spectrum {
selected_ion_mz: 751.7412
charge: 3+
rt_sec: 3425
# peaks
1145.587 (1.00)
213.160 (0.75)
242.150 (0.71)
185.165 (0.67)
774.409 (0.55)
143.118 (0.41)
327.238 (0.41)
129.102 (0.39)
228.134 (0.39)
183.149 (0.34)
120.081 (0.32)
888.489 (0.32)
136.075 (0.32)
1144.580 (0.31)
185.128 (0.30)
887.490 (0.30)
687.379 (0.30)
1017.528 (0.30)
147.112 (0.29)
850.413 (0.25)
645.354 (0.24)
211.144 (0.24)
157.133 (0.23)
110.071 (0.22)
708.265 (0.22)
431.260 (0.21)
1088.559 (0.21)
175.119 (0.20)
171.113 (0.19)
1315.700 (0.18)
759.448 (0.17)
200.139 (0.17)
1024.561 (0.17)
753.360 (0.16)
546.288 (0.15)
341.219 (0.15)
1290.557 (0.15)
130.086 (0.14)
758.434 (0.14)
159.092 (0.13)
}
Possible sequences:
  VIILGDSGVGKTSLM[Oxidation]NQYVNK isolated at M+1: long shot, 30%
  something unlisted: likely, 70%
Neutral mass: 2252.202 Da (M+1 peak)
Explained peaks:
147.112: y1
213.160: b2
129.102: y1-H2O
130.086: y1-NH3
185.165: a2
136.075: Imm-Y

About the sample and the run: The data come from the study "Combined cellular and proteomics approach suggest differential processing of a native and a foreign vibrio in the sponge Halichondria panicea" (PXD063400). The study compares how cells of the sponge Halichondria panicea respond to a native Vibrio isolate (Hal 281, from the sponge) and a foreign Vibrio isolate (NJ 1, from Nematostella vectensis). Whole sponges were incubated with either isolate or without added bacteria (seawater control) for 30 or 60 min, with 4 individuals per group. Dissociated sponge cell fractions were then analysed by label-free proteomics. Experimental condition: organism: Halichondria panicea; material: dissociated sponge cells. Cleaved with trypsin. Mass spectrometer: Q Exactive Plus. Fragmentation method: HCD.